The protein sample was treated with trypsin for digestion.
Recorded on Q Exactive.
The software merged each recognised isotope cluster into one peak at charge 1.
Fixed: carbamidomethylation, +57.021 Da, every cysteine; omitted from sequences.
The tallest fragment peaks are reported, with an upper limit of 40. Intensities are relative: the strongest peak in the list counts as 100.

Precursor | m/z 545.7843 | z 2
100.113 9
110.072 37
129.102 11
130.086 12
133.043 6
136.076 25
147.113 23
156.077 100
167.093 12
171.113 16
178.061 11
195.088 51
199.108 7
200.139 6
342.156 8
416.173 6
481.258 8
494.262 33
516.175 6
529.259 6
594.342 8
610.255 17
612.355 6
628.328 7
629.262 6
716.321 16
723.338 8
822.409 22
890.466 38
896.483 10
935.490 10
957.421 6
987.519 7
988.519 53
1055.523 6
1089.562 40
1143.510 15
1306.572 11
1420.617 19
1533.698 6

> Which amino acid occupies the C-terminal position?
Histidine (H)

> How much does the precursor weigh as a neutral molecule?
(m/z − 1.00728) × 2 = 1089.554 Da.

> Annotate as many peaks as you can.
{"immonium H": 110.072, "y1": 156.077, "a2": 167.093, "b2": 195.088, "b3": 342.156, "int FHM": 416.173, "int HMIV": 481.258, "int FHMI": 529.259, "b5": 610.255, "y5": 612.355, "b6": 723.338, "b7": 822.409, "y7": 896.483, "b8": 935.490}

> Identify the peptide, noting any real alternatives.
- GHFHMIVIH	confident, 99%